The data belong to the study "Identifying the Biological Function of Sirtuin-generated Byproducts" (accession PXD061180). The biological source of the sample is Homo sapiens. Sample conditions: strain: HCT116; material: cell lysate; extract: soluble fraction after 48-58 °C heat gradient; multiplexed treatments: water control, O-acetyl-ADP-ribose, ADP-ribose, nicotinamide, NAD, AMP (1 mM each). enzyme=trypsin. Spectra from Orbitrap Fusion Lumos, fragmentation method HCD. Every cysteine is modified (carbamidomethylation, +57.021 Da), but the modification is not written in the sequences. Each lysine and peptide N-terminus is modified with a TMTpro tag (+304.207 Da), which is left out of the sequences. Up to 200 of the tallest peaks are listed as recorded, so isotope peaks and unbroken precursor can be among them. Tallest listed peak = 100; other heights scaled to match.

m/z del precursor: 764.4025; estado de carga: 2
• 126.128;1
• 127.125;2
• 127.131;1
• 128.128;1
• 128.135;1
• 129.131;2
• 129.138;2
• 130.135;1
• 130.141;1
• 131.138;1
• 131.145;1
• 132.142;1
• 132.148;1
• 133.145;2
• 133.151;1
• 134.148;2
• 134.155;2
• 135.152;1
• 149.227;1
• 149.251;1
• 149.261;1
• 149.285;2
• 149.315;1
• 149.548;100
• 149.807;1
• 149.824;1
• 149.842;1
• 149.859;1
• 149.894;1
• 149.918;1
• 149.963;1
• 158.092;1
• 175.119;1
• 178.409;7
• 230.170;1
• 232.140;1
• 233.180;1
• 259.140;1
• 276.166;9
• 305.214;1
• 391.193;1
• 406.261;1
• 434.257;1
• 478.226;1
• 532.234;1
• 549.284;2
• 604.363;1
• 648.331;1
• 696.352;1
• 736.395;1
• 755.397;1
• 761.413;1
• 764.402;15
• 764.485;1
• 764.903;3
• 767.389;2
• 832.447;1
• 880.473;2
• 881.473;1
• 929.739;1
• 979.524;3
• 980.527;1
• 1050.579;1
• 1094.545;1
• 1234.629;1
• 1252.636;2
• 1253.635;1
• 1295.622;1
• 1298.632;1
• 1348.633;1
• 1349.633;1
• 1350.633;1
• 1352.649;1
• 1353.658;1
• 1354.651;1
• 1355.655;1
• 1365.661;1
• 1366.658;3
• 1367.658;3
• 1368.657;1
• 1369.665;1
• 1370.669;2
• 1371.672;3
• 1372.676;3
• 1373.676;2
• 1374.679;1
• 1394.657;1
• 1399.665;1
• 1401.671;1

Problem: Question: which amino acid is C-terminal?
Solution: Arginine (R)

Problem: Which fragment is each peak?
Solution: y1 at 175.12, y2 at 276.17, y3 at 391.19, y4 at 478.23, y6 at 648.33, y7 at 761.41, y8 at 832.45, y10 at 1094.55, b1 at 434.26, b2 at 549.28, b3 at 696.35, b4 at 767.39, b5 at 880.47, b7 at 1050.58, b9 at 1252.64, y1-NH3 at 158.09, y2-NH3 at 259.14, y5-NH3 at 532.23, b9-H2O at 1234.63, a1 at 406.26, parent-H2O 2+ at 755.40, parent 2+ at 764.40, intact tag at 305.21, reporter at 126.13, reporter at 127.13, reporter at 127.13, reporter at 128.13, reporter at 128.14, reporter at 129.13, reporter at 129.14, reporter at 130.14, reporter at 130.14, reporter at 131.14, reporter at 131.15, reporter at 132.14, reporter at 132.15, reporter at 133.15, reporter at 133.15, reporter at 134.15, reporter at 134.16, reporter at 135.15, parent 2+ isotope at 764.90, b5 isotope at 881.47, b9 isotope at 1253.64

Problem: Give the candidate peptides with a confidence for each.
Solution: EDFAIVASDTR (90%)

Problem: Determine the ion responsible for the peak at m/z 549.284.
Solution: The peak at m/z 549.284 comes from b2, that is, the first 2 residues (ED), charge 1+.

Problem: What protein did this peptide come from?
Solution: Proteasome subunit beta type-1 (PSMB1, P20618), residues 46 to 56.

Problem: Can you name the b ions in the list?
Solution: b1, b2, b3, b4, b5, b7 and b9.